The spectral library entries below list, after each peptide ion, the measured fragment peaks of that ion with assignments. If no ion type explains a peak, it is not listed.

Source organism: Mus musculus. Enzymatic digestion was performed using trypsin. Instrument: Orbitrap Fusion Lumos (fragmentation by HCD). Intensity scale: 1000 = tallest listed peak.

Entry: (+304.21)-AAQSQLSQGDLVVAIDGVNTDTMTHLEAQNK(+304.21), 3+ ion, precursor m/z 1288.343
<peaks>
110.071 (rel. int. 87) [imm H]
216.098 (rel. int. 175) [int. QS]
239.114 (rel. int. 68) [int. TH]
286.140 (rel. int. 70) [int. GDL]
301.114 (rel. int. 199) [int. QGD]
305.215 (rel. int. 147) [cleaved tag]
348.256 (rel. int. 72) [a1+]
376.252 (rel. int. 392) [b1+]
385.207 (rel. int. 63) [int. GDLV]
388.147 (rel. int. 176) [int. SQGD]
447.288 (rel. int. 288) [b2+]
451.321 (rel. int. 167) [y1+]
565.360 (rel. int. 289) [y2+]
575.349 (rel. int. 402) [b3+]
662.379 (rel. int. 222) [b4+]
676.394 (rel. int. 89) [y3-NH3+]
693.423 (rel. int. 155) [y3+]
738.889 (rel. int. 74) [y10++]
762.447 (rel. int. 135) [a5+]
764.459 (rel. int. 353) [y4+]
772.430 (rel. int. 78) [b5-H2O+]
790.438 (rel. int. 755) [b5+]
875.505 (rel. int. 78) [y5-H2O+]
893.503 (rel. int. 476) [y5+]
903.522 (rel. int. 1000) [b6+]
981.990 (rel. int. 104) [y15++]
990.562 (rel. int. 337) [b7+]
1006.585 (rel. int. 247) [y6+]
1118.615 (rel. int. 157) [b8+]
1131.576 (rel. int. 74) [y18++]
1143.646 (rel. int. 195) [y7+]
1175.639 (rel. int. 91) [b9+]
1244.684 (rel. int. 113) [y8+]
1273.625 (rel. int. 69) [b10-NH3+]
1290.667 (rel. int. 292) [b10+]
1375.740 (rel. int. 85) [y9+]
1403.742 (rel. int. 168) [b11+]
1502.797 (rel. int. 109) [b12+]
1601.860 (rel. int. 72) [b13+]
</peaks>
Probability correct: 0.99

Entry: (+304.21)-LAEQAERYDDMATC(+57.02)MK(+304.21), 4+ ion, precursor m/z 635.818
<peaks>
101.071 (rel. int. 32) [imm Q]
104.053 (rel. int. 104) [imm M]
136.076 (rel. int. 65) [imm Y]
262.086 (rel. int. 52) [int. TC(+57.02)]
305.214 (rel. int. 60) [cleaved tag]
371.699 (rel. int. 60) [y3++]
418.299 (rel. int. 63) [b1+]
451.320 (rel. int. 738) [y1+]
489.336 (rel. int. 61) [b2+]
582.361 (rel. int. 480) [y2+]
618.379 (rel. int. 41) [b3+]
690.858 (rel. int. 93) [b9++]
739.368 (rel. int. 27) [b10-H2O++]
742.392 (rel. int. 176) [y3+]
746.439 (rel. int. 24) [b4+]
748.372 (rel. int. 1000) [b10++]
813.892 (rel. int. 495) [b11++]
843.439 (rel. int. 58) [y4+]
849.411 (rel. int. 366) [b12++]
890.930 (rel. int. 205) [b13-H2O++]
899.936 (rel. int. 74) [b13++]
979.949 (rel. int. 28) [b14++]
</peaks>
Probability correct: 0.99

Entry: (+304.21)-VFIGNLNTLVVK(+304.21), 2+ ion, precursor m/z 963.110
<peaks>
120.081 (rel. int. 97) [imm F]
216.098 (rel. int. 51) [int. NT]
305.215 (rel. int. 491) [cleaved tag]
376.289 (rel. int. 342) [a1+]
404.283 (rel. int. 1000) [b1+]
451.320 (rel. int. 903) [y1+]
523.359 (rel. int. 79) [a2+]
550.390 (rel. int. 615) [y2+]
551.352 (rel. int. 731) [b2+]
636.442 (rel. int. 108) [a3+]
649.457 (rel. int. 346) [y3+]
664.437 (rel. int. 522) [b3+]
721.457 (rel. int. 165) [b4+]
762.544 (rel. int. 186) [y4+]
807.507 (rel. int. 70) [a5+]
835.501 (rel. int. 382) [b5+]
863.590 (rel. int. 147) [y5+]
948.588 (rel. int. 266) [b6+]
954.591 (rel. int. 94) [parent-NH3++]
977.630 (rel. int. 123) [y6+]
1062.630 (rel. int. 174) [b7+]
1090.708 (rel. int. 48) [y7+]
1145.669 (rel. int. 64) [b8-H2O+]
1163.675 (rel. int. 188) [b8+]
1204.761 (rel. int. 58) [y8+]
1258.753 (rel. int. 90) [b9-H2O+]
1261.785 (rel. int. 125) [y9+]
1276.764 (rel. int. 137) [b9+]
1358.809 (rel. int. 66) [b10-NH3+]
1375.830 (rel. int. 240) [b10+]
1521.935 (rel. int. 84) [y11+]
</peaks>
Probability correct: 0.99

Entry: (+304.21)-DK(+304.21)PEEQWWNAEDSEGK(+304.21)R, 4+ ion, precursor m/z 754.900
<peaks>
159.092 (rel. int. 406) [imm W]
175.119 (rel. int. 530) [y1+]
305.215 (rel. int. 566) [cleaved tag]
332.725 (rel. int. 380) [y3++]
392.248 (rel. int. 190) [a1+]
420.242 (rel. int. 768) [b1+]
426.776 (rel. int. 368) [b2++]
440.763 (rel. int. 1000) [y5++]
498.277 (rel. int. 212) [y6++]
539.823 (rel. int. 209) [b4++]
604.350 (rel. int. 264) [b5++]
668.375 (rel. int. 767) [b6++]
761.416 (rel. int. 391) [b7++]
761.917 (rel. int. 489) [b7++ isotope]
841.415 (rel. int. 193) [y11++]
841.918 (rel. int. 230) [y11++ isotope]
880.525 (rel. int. 267) [y5+]
1309.674 (rel. int. 223) [y9+]
1310.675 (rel. int. 281) [y9+ isotope]
</peaks>
Probability correct: 0.99

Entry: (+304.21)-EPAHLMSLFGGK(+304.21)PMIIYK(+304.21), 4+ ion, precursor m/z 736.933
<peaks>
110.071 (rel. int. 406) [imm H]
120.081 (rel. int. 35) [imm F]
229.101 (rel. int. 45) [int. PM]
305.215 (rel. int. 147) [cleaved tag]
342.185 (rel. int. 35) [int. PMI]
370.207 (rel. int. 1000) [b4++]
426.749 (rel. int. 437) [b5++]
434.258 (rel. int. 186) [b1+]
451.321 (rel. int. 264) [y1+]
492.270 (rel. int. 138) [b6++]
526.781 (rel. int. 411) [b7-H2O++]
535.786 (rel. int. 180) [b7++]
547.354 (rel. int. 85) [int. GGK(+304.21)]
574.353 (rel. int. 67) [a3+]
583.323 (rel. int. 103) [b8-H2O++]
592.328 (rel. int. 32) [b8++]
602.348 (rel. int. 713) [b3+]
614.384 (rel. int. 239) [y2+]
694.424 (rel. int. 87) [int. FGGK(+304.21)]
711.412 (rel. int. 33) [a4+]
727.469 (rel. int. 146) [y3+]
739.407 (rel. int. 131) [b4+]
779.492 (rel. int. 34) [y8++]
808.000 (rel. int. 151) [y9++]
840.554 (rel. int. 50) [y4+]
881.535 (rel. int. 180) [y10++]
938.079 (rel. int. 34) [y11++]
939.036 (rel. int. 37) [b12++]
981.592 (rel. int. 88) [y12++]
1047.112 (rel. int. 64) [y13++]
1068.646 (rel. int. 255) [y6+]
</peaks>
Probability correct: 0.99